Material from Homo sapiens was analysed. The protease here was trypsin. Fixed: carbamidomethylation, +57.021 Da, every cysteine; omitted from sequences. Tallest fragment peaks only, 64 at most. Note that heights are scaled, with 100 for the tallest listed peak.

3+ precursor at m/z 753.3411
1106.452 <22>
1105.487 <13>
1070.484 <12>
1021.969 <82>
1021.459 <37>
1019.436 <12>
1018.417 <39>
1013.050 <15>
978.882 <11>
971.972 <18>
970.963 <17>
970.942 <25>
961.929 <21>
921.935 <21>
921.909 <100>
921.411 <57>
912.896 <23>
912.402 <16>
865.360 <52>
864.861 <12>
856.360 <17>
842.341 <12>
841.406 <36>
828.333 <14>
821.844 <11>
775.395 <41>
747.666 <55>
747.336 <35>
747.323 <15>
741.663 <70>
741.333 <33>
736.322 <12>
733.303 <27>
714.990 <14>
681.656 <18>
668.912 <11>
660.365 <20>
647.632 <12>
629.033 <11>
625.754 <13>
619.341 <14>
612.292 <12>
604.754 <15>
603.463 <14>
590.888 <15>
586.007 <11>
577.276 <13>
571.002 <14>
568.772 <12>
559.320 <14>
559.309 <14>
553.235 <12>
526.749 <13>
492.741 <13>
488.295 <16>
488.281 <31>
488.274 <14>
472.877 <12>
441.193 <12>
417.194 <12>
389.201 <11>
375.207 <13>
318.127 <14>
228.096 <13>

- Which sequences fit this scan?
  DTTVISHSPNTSY(ph)DTALEAR
Assignment confidence: near certain

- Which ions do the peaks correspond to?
  921.909 [y16^2 13C] | 1021.969 [y18^2 13C] | 921.411 [y16^2] | 747.666 [parent-NH3^3] | 775.395 [y7] | 1018.417 [y8] | 1021.459 [y18^2] | 841.406 [b8] | 747.336 [parent-H2O^3] | 488.281 [y4] | 733.303 [b13-H2O^2] | 970.942 [y17^2] | 912.896 [y16-NH3^2] | 961.929 [y17-H2O^2] | 660.365 [y6] | 856.360 [y15-NH3^2] | 912.402 [y16-H2O^2] | 318.127 [b3] | 559.320 [y5] | 714.990 [y19^3] | 577.276 [b11^2] | 526.749 [b10^2] | 612.292 [b12-NH3^2] | 553.235 [y9^2] | 568.772 [b11-NH3^2] | 417.194 [b4] | 647.632 [y17^3] | 864.861 [y15^2] | 389.201 [a4]